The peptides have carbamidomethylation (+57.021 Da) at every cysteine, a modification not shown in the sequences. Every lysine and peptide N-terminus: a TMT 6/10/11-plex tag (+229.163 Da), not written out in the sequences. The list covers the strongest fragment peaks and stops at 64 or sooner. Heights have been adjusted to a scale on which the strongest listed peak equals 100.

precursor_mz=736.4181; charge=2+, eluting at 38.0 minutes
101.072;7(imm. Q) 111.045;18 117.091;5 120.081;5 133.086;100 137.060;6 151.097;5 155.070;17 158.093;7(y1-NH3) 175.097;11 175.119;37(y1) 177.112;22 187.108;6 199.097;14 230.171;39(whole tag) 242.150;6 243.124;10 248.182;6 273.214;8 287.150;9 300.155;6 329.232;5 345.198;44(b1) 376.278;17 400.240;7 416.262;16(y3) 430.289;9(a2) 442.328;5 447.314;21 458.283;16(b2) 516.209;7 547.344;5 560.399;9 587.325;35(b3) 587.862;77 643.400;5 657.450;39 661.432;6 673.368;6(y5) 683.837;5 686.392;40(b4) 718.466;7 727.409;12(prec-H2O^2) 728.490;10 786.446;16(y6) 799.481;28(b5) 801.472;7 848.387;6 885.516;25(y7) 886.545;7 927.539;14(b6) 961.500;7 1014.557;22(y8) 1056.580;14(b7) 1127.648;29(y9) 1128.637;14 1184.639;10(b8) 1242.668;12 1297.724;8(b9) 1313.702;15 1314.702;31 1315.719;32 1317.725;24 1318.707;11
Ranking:
1. DIEVLQEQIR | confident, 99%
Modified residues: only the fixed ones | Molecular formula: C61[13C]4H111N16[15N]O21 | Theoretical neutral mass: 1470.8245 Da | Bond coverage: 9 of 9 | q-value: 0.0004 | Organism: Mus musculus | Precursor neutral mass: 1470.822 Da | Stretches of unproven order: none

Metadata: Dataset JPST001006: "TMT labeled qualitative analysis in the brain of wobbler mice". The specimen is from Mus musculus. The sample: material: brain; tmt mix: wobbler and wild type; fraction: 5. The proteins had been digested by trypsin. The spectra were recorded on Q Exactive.